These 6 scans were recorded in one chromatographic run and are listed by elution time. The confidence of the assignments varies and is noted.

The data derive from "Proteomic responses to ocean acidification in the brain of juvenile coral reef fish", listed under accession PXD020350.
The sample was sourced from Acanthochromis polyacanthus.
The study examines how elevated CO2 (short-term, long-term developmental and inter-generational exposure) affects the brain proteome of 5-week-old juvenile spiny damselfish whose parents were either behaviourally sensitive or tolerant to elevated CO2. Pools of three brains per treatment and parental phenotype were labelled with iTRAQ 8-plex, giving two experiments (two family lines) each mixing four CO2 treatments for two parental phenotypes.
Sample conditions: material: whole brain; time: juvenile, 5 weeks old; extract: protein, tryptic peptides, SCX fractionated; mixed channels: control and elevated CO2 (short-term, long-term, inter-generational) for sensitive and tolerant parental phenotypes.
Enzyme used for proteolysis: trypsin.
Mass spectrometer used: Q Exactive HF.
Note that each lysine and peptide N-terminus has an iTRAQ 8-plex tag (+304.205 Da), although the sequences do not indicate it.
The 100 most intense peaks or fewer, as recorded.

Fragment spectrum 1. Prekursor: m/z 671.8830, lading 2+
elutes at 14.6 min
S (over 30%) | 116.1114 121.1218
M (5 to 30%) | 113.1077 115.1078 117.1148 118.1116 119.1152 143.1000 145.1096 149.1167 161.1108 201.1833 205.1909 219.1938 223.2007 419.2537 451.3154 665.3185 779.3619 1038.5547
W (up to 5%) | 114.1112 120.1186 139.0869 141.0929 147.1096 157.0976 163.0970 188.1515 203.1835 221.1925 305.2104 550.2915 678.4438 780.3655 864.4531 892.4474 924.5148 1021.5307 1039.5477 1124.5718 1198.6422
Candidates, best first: none found
Neutral mass: 1341.751 Da

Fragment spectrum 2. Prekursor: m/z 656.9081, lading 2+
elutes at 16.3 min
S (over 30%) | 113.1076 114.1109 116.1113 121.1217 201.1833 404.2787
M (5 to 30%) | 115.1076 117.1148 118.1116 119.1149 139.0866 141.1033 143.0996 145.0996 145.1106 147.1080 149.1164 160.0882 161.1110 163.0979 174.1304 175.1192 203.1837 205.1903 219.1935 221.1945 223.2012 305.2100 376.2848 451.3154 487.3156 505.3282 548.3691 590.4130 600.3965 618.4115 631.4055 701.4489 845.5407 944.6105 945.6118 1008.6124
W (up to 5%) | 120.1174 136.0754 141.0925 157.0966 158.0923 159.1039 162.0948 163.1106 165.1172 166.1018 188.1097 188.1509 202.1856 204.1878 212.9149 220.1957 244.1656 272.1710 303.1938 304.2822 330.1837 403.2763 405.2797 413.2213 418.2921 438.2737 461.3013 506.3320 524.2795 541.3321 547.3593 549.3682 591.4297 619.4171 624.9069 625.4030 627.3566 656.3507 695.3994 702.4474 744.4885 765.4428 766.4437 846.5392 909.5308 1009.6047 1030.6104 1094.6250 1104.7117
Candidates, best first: unassigned
Neutral mass: 1311.802 Da

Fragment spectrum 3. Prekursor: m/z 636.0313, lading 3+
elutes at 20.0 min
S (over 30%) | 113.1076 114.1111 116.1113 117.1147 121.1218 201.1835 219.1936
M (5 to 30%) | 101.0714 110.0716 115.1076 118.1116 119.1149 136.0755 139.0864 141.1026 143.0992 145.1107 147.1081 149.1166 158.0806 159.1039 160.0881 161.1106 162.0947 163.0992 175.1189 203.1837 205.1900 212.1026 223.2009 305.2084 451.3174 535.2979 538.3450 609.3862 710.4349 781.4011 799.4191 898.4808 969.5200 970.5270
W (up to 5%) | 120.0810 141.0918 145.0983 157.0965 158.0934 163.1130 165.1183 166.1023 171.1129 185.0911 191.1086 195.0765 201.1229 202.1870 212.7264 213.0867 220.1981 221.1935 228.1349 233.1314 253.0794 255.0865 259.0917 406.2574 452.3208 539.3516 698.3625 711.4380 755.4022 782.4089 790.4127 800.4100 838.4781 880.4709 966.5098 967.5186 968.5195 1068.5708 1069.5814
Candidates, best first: unidentified
Neutral mass: 1905.072 Da

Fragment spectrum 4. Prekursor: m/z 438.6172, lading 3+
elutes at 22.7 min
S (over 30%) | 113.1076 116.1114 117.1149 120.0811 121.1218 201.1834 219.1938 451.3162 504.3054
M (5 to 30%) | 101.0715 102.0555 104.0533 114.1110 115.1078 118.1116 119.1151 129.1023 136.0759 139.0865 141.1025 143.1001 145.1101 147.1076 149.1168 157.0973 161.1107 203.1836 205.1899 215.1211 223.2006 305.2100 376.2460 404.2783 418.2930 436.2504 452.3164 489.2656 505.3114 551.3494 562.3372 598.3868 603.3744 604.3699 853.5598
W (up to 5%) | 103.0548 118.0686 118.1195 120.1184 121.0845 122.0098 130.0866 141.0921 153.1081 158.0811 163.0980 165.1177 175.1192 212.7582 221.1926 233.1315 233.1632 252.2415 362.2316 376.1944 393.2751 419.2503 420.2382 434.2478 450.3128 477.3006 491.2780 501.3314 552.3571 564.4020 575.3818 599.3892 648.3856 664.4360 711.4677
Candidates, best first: none found
Neutral mass: 1312.830 Da

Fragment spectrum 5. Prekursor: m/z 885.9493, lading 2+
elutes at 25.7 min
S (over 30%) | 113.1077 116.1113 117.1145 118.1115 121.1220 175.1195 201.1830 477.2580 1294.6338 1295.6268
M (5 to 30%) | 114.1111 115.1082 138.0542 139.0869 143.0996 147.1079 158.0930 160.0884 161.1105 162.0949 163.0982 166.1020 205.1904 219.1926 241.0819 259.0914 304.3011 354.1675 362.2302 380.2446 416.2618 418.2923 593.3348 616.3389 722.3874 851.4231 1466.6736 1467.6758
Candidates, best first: no reliable match
Neutral mass: 1769.884 Da

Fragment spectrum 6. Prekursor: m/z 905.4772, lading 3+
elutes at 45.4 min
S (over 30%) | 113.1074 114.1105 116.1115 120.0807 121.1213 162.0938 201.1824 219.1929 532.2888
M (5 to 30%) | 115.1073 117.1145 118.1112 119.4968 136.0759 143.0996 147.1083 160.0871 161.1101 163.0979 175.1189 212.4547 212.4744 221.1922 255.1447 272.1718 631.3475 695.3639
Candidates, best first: unidentified
Neutral mass: 2713.410 Da